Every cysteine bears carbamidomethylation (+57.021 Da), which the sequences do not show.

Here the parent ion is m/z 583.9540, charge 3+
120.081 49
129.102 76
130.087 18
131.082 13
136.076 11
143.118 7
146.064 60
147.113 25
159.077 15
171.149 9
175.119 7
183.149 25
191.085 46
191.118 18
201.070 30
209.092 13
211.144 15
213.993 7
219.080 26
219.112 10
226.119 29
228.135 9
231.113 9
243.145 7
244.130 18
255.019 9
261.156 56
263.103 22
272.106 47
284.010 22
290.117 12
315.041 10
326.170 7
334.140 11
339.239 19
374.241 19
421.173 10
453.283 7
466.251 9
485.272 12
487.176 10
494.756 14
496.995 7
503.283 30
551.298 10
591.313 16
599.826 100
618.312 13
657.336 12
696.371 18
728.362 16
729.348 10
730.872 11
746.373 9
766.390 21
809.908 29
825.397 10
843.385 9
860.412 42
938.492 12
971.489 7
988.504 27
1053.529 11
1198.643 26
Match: MSAFDPLKNQDEINK
Probability: 0.99
Modifications: none | Mass error: -0.1 ppm | Matched intensity: 81% | Taxon: Homo sapiens | Order not fixed by the main ion series: none
Assigned peaks: 147.11 (y1+), 261.16 (y2+), 131.08 (y2++), 374.24 (y3+), 503.28 (y4+), 618.31 (y5+), 746.37 (y6+), 860.41 (y7+), 988.50 (y8+), 494.76 (y8++), 551.30 (y9++), 1198.64 (y10+), 599.83 (y10++), 657.34 (y11++), 730.87 (y12++), 766.39 (y13++), 809.91 (y14++), 219.08 (b2+), 290.12 (b3+), 129.10 (y1-H2O+), 130.09 (y1-NH3+), 243.15 (y2-H2O+), 244.13 (y2-NH3+), 485.27 (y4-H2O+), 728.36 (y6-H2O+), 729.35 (y6-NH3+), 843.39 (y7-NH3+), 591.31 (y10-NH3++), 201.07 (b2-H2O+), 272.11 (b3-H2O+), 191.09 (a2+), 159.08 (int SA), 183.15 (int PL-CO), 191.12 (int AF-CO), 211.14 (int PL), 219.11 (int AF), 228.14 (int IN), 263.10 (int FD), 326.17 (int DPL), 334.14 (int AFD), 339.24 (int PLK), 421.17 (int SAFD), 453.28 (int PLKN), 487.18 (int NQDE), 696.37 (int PLKNQD), 120.08 (immonium F)

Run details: The biological material was derived from Homo sapiens. MS2 fragmentation method: HCD.